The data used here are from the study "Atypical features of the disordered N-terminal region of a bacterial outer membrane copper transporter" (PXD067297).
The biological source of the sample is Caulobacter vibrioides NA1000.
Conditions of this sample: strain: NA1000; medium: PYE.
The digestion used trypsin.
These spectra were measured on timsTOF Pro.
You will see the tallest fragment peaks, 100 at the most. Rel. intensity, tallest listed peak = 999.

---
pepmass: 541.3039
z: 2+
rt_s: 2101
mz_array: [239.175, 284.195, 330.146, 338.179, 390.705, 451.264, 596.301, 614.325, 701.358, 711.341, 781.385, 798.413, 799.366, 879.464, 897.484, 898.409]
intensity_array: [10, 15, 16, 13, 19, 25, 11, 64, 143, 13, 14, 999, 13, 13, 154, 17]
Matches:
1. AIVPSYLYR: 0.99
Mods: none | Formula: C52H80N12O13 | Calculated mass: 1080.5968 Da | Matched intensity: 95% | Backbone bonds with an ion: 6 of 8 | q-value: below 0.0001 | Organism: Caulobacter vibrioides | Measured neutral mass: 1080.593 Da | Cleavage: one end was not made by the enzyme
Identified fragments: 798.413 y(6); 897.484 y(7); 701.358 y(5); 614.325 y(4); 451.264 y(3); 390.705 y(6)-18(2+); 284.195 b(3); 781.385 y(6)-17; 338.179 y(2); 879.464 y(7)-18